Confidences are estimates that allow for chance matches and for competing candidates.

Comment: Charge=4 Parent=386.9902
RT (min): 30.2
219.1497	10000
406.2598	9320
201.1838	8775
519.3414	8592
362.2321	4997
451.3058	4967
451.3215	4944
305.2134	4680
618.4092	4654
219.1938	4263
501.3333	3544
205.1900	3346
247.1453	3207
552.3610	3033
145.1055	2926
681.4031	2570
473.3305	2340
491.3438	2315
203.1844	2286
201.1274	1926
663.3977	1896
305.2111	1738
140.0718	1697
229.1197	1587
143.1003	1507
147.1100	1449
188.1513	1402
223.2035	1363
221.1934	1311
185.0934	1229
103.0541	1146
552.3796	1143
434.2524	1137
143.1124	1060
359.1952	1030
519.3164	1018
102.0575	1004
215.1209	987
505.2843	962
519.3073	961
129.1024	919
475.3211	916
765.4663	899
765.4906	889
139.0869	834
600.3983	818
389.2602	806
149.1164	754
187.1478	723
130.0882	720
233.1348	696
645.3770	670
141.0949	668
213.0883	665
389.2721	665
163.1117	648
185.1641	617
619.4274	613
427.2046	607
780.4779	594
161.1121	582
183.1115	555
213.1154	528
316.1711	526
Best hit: (itraq8)-TLVFVETK(itraq8)
Conf.: very likely, 90%
Also possible: (itraq8)-TIVFVETK(itraq8) (long shot, 5%)
PTMs: an iTRAQ 8-plex tag on the N-terminus and an iTRAQ 8-plex tag on K8 | Theoretical neutral mass: 1543.9435 Da | Error: -7.6 ppm | Matched intensity: 33%
What each peak is under the best match:
m/z 305.2111: cleaved tag
m/z 406.2598: b1+
m/z 451.3215: y1+
m/z 491.3438: a2+
m/z 501.3333: b2-H2O+
m/z 519.3414: b2+
m/z 552.3610: y2+
m/z 600.3983: b3-H2O+
m/z 618.4092: b3+
m/z 663.3977: y3-H2O+
m/z 681.4031: y3+
m/z 765.4906: b4+
m/z 780.4779: y4+

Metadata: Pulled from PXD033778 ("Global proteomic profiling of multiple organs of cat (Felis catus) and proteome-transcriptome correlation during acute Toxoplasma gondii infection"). In terms of species, the sample is from Felis catus. Sample conditions: time: 7 days post-infection. Digestion enzyme: trypsin. Mass spectrometer used: TripleTOF 5600.